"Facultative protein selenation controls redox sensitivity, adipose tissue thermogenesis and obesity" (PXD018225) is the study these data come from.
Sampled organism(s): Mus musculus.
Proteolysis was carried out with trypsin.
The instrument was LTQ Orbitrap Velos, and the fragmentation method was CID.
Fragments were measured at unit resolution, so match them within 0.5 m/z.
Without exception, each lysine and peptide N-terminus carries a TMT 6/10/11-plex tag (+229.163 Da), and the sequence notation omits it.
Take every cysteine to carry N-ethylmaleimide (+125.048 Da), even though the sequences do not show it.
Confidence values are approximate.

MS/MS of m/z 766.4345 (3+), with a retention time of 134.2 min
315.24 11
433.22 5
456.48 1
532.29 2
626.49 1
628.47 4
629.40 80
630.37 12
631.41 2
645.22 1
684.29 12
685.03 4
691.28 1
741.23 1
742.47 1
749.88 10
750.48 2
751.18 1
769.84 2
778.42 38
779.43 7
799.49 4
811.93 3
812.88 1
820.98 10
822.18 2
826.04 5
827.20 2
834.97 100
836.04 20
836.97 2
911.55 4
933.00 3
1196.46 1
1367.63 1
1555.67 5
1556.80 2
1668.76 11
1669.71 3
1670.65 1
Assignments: 433.22 = y(2) +GK, 532.29 = y(3) +V, 629.40 = y(4) +P, 742.47 = y(5) +I, 799.49 = y(6) +G, 911.55 = b(7), 1367.63 = b(11), 684.29 = b(11) 2+, 749.88 = b(12) 2+ +M, 1555.67 = b(13) +G, 778.42 = b(13) 2+, 1668.76 = b(14) +I, 834.97 = b(14) 2+, 933.00 = b(16) 2+ +PV, 826.04 = b(14)-H2O 2+, 315.24 = a(1) or y(4) 2+, 630.37 = y(4) isotope, 1556.80 = b(13) isotope, 1669.71 = b(14) isotope
Candidate: ILGLGDLGCNGMGIPVGK
Confidence in the match: firm
Share of listed intensity explained: 81%
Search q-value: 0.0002
From protein: NADP-dependent malic enzyme (Me1, P06801)
Species: Mus musculus
Observed mass: 2296.282 Da